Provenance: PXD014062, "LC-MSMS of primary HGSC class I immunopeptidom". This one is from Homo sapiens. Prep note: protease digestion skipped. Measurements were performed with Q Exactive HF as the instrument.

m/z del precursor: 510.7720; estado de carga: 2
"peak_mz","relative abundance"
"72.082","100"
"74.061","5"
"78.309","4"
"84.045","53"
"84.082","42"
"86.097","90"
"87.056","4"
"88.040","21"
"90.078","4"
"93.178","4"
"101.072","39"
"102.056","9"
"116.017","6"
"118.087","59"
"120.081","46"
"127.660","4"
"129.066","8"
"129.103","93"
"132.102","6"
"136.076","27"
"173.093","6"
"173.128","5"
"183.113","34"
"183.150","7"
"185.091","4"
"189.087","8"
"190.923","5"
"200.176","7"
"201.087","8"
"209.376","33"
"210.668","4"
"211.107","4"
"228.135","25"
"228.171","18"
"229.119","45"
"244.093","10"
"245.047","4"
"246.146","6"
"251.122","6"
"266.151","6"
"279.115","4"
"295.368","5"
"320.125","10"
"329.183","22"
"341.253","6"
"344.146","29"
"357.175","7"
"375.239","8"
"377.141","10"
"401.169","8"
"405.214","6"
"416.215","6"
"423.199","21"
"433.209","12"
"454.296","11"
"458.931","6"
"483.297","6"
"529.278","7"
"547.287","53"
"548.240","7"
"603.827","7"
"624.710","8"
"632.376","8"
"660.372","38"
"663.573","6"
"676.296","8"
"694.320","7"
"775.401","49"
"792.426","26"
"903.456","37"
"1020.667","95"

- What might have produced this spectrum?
  KVFGDLDQV (near certain)

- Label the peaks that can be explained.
  72.082 → imm V
84.045 → imm Q-NH3
84.082 → imm K-NH3
86.097 → imm L/I
88.040 → imm D
101.072 → imm Q
118.087 → y1
120.081 → imm F
200.176 → a2
228.135 → y2-H2O
228.171 → b2
229.119 → y2-NH3
244.093 → internal DQ
246.146 → y2
320.125 → internal FGD
344.146 → y3-NH3
357.175 → internal LDQ
375.239 → b3
401.169 → internal GDLD
433.209 → internal FGDL
529.278 → b5-H2O
547.287 → b5
632.376 → a6
660.372 → b6
775.401 → b7
903.456 → b8

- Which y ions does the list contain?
  y1 and y2.

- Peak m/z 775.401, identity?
  m/z 775.401 is identified as b7, representing the first 7 residues (KVFGDLD), charge 1+.

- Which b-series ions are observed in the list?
  b2, b3, b5, b6, b7 and b8.